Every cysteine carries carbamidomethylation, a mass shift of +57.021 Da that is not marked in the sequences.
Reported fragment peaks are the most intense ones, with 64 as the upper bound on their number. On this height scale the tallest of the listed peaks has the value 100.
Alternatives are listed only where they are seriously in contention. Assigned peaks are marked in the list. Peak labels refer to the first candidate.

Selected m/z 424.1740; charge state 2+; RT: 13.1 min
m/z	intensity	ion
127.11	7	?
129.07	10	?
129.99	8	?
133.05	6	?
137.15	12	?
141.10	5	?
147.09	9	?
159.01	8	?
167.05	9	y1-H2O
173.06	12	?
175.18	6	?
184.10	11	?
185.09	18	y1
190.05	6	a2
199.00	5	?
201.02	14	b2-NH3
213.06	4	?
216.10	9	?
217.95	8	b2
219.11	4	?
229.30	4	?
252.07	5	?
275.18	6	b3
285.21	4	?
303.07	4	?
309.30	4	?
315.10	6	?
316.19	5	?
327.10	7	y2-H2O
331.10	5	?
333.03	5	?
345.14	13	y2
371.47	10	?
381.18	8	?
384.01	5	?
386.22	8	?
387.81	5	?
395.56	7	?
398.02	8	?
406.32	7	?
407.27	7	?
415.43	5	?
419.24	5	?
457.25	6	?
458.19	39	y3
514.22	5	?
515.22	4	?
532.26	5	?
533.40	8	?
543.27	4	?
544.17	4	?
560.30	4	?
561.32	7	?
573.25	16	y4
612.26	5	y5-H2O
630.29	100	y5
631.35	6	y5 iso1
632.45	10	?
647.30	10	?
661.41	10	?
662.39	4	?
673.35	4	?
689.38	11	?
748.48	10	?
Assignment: GCGDLCR[Label:13C(6)15N(4)] - confident, 99%
Chemical formula: C24[13C]6H52N8[15N]4O12S2; Calculated mass: 846.3352 Da

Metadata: The sample derives from Homo sapiens. Recorded for this sample: strain: HEK293 Flp-In T-REx; material: whole cell lysate; medium: SILAC DMEM high glucose with 10% dialyzed FBS; time: 72 h after siRNA transfection; silac mix: TRABD siRNA versus non-targeting siRNA. The digesting enzyme was trypsin. Fragmentation was carried out by HCD, with Orbitrap Ascend as the instrument. Low-resolution MS/MS; allow 0.5 m/z on fragment masses.